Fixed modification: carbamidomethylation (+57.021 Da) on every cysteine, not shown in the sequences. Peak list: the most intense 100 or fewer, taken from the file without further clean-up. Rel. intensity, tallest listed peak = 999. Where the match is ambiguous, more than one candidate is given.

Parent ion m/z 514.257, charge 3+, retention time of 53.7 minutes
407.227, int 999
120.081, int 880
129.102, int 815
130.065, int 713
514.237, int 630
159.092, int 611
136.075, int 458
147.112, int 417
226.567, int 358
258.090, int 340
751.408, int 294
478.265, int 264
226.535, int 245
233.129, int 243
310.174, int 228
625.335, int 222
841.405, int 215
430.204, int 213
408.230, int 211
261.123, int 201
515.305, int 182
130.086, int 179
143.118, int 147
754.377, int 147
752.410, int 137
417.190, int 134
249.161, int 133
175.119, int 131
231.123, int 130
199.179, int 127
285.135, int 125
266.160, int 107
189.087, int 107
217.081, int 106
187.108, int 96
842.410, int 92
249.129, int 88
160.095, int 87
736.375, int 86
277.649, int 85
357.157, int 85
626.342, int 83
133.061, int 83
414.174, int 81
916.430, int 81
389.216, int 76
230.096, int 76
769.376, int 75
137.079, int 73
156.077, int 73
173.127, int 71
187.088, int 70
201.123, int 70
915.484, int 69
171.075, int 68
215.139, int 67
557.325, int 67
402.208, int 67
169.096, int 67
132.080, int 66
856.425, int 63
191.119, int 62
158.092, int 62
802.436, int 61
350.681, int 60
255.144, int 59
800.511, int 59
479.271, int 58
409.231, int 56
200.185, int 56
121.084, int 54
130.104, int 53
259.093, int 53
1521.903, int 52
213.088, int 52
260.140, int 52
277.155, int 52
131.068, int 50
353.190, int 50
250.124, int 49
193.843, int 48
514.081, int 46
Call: KHFTWSEFAPYK (0.99)
Mods: none
Matched intensity: 57%
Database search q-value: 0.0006
Protein match: ABC-type sugar transport system, periplasmic component (Ferpe_1216, H9UCR1)
Residues: 110-121
Protein's organism: Fervidobacterium pennivorans
Measured neutral mass: 1539.749 Da
Peak assignments: imm F (120.081); imm F iso1 (121.084); y1-H2O (129.102); y1-NH3 (130.086); y1-H2O iso1 (130.104); imm Y (136.075); imm Y iso1 (137.079); y1 (147.112); imm W (159.092); imm W iso1 (160.095); int(AP) (169.096); int(SE-CO) (189.087); int(SE) (217.081); y4-NH3^2 (231.123); int(PY-CO) (233.129); b4-NH3^2 (249.129); int(PY) (261.123); b2 (266.160); int(HF) (285.135); y2 (310.174); b5^2 (350.681); y3-H2O (389.216); y3 (407.227); y3 iso1 (408.230); y3 iso2 (409.231); y4 (478.265); y4 iso1 (479.271); y5 (625.335); y5 iso1 (626.342); y6-H2O (736.375); y6 (754.377); b6-H2O (769.376); y7 (841.405); y7 iso1 (842.410); b7 (916.430)

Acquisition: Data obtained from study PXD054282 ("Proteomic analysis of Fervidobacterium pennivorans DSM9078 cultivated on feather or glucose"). The sample analysed here came from Fervidobacterium pennivorans DSM 9078. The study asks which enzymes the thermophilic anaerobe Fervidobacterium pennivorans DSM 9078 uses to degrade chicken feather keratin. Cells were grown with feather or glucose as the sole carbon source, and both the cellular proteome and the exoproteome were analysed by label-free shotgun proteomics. Experimental condition: strain: DSM 9078; genome: CP003260. Digestion: trypsin. The mass spectrometer used for acquisition was Orbitrap Exploris 480.